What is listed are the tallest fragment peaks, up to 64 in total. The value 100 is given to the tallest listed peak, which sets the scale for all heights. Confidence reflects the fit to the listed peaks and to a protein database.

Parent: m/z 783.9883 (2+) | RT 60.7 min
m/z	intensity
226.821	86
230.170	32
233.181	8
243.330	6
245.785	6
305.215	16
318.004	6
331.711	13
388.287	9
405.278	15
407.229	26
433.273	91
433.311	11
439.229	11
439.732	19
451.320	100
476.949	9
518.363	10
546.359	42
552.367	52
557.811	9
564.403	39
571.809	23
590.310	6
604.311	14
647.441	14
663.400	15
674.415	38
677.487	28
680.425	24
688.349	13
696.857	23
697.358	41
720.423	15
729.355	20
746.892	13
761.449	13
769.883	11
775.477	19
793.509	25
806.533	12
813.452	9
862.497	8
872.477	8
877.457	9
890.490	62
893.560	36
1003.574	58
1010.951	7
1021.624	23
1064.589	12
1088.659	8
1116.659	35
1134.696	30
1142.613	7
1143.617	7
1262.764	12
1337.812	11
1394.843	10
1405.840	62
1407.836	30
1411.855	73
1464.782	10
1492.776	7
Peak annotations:
m/z 451.320: y1
m/z 564.403: y2
m/z 677.487: y3
m/z 806.533: y4
m/z 893.560: y5
m/z 1021.624: y6
m/z 1134.696: y7
m/z 433.273: b1
m/z 546.359: b2
m/z 674.415: b3
m/z 761.449: b4
m/z 890.490: b5
m/z 1003.574: b6
m/z 1116.659: b7
m/z 433.311: y1-H2O
m/z 872.477: b5-H2O
m/z 405.278: a1
m/z 518.363: a2
m/z 862.497: a5
m/z 1088.659: a7
m/z 775.477: parent-NH3++
m/z 305.215: whole tag
ID: [TMTpro]-QIQSEIIK[TMTpro], probability 99%
Mods: a TMTpro tag on the N-terminus and a TMTpro tag on K8
Molecular formula: C58[13C]14H125N13[15N]4O20
Calculated mass: 1565.9638 Da
Backbone bonds with an ion: 7 of 7
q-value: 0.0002
Protein: HIT family hydrolases (Bd0570, Q6MQA8)
Neutral mass: 1565.962 Da

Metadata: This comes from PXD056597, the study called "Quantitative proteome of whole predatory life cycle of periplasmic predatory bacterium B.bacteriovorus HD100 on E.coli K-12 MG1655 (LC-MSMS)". Sample origin: Bdellovibrio bacteriovorus HD100. Cleaved with trypsin. The spectra were recorded on Orbitrap Fusion Lumos.